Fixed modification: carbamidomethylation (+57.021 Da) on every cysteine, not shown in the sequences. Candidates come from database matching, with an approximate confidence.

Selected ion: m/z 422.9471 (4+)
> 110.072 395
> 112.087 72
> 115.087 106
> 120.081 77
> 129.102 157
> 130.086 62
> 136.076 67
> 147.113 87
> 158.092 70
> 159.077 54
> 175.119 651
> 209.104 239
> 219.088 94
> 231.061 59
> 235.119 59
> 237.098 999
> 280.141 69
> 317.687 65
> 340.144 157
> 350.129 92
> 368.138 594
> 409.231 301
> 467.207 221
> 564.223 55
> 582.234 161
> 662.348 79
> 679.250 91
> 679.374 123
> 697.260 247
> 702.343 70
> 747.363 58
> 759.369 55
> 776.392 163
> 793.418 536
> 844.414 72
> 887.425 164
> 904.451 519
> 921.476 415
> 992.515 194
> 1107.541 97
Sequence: (fo)-AHMVDDAQNNRPHR
Probability: 90%
Also possible: none
PTMs: formylation on the N-terminus | Elemental formula: C67H105N27O23S | Precursor error: -0.3 ppm | Cleavages seen: 10 of 13 | Observed mass: 1687.759 Da | Order not shown by the fragments: A1-H2, N10-R11, P12-H13
Annotation:
  110.072 imm. H
  112.087 imm. R-NH3
  158.092 y1-NH3
  175.119 y1
  209.104 a2
  219.088 b2-H2O
  231.061 internal-DD
  235.119 internal-PH
  237.098 b2
  340.144 a3
  350.129 b3-H2O
  368.138 b3
  409.231 y3
  467.207 b4
  564.223 b5-H2O
  582.234 b5
  662.348 y5-NH3
  679.250 b6-H2O
  679.374 y5
  697.260 b6
  776.392 y6-NH3
  793.418 y6
  904.451 y7-NH3
  921.476 y7
  992.515 y8
  1107.541 y9

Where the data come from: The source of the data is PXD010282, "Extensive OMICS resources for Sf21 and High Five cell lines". Species in the dataset: Spodoptera frugiperda and Trichoplusia ni. Recorded for this sample: strain: Sf21; material: cells; extract: tryptic peptides, high pH reversed-phase prefractionated; method: MaxQuant Andromeda peak list, HCD FTMS. Digestion protease: trypsin. These are deconvoluted peaks, so an ion of higher charge, the precursor included, can appear at its 1+ m/z.